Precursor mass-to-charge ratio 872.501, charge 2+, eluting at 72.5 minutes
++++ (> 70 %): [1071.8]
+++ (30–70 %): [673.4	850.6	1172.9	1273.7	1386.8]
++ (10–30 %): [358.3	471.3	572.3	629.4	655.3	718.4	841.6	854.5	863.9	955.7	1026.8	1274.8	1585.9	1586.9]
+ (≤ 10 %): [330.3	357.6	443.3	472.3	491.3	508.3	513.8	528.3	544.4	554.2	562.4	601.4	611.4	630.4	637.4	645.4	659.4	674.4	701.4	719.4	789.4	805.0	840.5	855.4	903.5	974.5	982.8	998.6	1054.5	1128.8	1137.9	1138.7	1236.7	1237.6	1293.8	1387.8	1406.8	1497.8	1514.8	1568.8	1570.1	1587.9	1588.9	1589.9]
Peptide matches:
- [TMT6plex]-QLTTPANAPIGLYR, very strong, 99%
Modifications: a TMT 6/10/11-plex tag on the N-terminus
Formula: C76[13C]4H131N20[15N]O22
Matched intensity: 71%
Taxon: Homo sapiens
Measured neutral mass: 1742.987 Da
Specificity: one end was not made by the enzyme
Annotated peaks:
508.3	y4+
718.4	y6+
789.4	y7+
903.5	y8+
974.5	y9+
1071.8	y10+
1172.9	y11+
1273.7	y12+
1386.8	y13+
358.3	b1+
471.3	b2+
572.3	b3+
673.4	b4+
841.6	b6+
955.7	b7+
1026.8	b8+
1236.7	b10+
1293.8	b11+
1406.8	b12+
1570.1	b13+
491.3	y4-NH3+
701.4	y6-NH3+
1054.5	y10-NH3+
554.2	b3-H2O+
655.3	b4-H2O+
330.3	a1+
443.3	a2+
544.4	a3+
645.4	a4+
998.6	a8+
472.3	b2+ isotope
674.4	b4+ isotope
719.4	y6+ isotope
1237.6	b10+ isotope
1274.8	y12+ isotope
1387.8	y13+ isotope

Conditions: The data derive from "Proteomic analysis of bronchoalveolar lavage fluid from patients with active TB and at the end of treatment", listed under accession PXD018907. The biological material was derived from Homo sapiens. The sample: material: bronchoalveolar lavage fluid supernatant; mixed groups: active TB pretreatment and end of treatment in one TMT set; extract: albumin and IgG depleted, C18 StageTip fractionated peptides; fraction: fraction 7. Protease for the digest: trypsin. Mass spectrometer Orbitrap Fusion Lumos, fragmentation CID. Fragments were measured at unit resolution, so match them within 0.5 m/z.